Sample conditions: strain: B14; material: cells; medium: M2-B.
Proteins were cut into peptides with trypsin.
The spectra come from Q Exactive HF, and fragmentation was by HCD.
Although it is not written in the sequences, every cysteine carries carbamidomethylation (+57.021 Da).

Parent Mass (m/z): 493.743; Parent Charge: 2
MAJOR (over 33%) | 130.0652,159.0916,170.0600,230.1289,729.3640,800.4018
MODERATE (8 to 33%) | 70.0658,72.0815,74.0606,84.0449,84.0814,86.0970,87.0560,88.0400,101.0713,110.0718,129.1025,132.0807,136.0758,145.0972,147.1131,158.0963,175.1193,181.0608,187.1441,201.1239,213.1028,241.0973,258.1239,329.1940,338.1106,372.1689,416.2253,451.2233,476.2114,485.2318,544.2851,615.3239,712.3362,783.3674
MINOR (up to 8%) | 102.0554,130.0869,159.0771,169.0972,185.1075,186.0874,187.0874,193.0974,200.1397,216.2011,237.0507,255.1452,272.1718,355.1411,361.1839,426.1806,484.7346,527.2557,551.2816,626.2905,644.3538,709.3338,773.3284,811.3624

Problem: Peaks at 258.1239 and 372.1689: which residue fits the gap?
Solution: That is a gap of 114.0450, so it matches asparagine (N) (residue mass 114.0429).

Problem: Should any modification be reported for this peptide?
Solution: No, none to report.

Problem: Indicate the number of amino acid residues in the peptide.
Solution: Residues: 9.

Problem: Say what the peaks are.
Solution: 175.1193 = y1 +R, 272.1718 = y2 +P, 329.1940 = y3 +G, 416.2253 = y4 +S, 544.2851 = y5 +Q, 615.3239 = y6 +A, 729.3640 = y7 +N, 800.4018 = y8 +A, 258.1239 = b2 +WA, 372.1689 = b3 +N, 255.1452 = y2-17, 527.2557 = y5-17, 712.3362 = y7-17, 355.1411 = b3-17, 426.1806 = b4-17, 230.1289 = a2, 484.7346 = parent-18^2+, 485.2318 = parent-17^2+, 186.0874 = int AN, 70.0658 = imm. P, 84.0449 = imm. Q-17, 87.0560 = imm. N, 101.0713 = imm. Q, 159.0916 = imm. W

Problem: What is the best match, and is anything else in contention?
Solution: WANAQSGPR
Confidence: 0.99

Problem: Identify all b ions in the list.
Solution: b2 and b3.

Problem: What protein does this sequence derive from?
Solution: Pectate lyase (PBR_1876, D8DUX2), residues 55 to 63.

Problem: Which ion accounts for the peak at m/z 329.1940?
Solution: The signal at m/z 329.1940 is annotated y3: the last 3 residues (GPR), charge 1+.